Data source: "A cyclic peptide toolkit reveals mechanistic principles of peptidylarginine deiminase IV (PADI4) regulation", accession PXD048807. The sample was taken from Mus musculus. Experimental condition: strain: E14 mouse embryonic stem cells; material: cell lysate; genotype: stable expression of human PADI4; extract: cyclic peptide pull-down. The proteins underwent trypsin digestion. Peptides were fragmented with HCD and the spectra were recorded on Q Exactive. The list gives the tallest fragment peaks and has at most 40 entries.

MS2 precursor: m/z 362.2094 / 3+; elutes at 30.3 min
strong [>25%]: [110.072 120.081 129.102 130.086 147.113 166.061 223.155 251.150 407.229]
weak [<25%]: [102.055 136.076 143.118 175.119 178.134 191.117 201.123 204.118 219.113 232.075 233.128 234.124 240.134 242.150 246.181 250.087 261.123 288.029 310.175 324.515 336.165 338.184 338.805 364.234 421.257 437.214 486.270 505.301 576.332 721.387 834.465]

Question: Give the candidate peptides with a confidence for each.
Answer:
1) IHIGEKPYK: very likely

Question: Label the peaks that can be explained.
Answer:
  102.055 E immonium
  110.072 H immonium
  129.102 y1-H2O
  130.086 y1-NH3
  136.076 Y immonium
  147.113 y1
  204.118 y3 2+
  223.155 a2
  233.128 int. PY-CO
  251.150 b2
  261.123 int. PY
  310.175 y2
  324.515 y8 3+
  364.234 b3
  407.229 y3
  421.257 b4
  437.214 int. HIGE
  486.270 y8 2+
  721.387 y6
  834.465 y7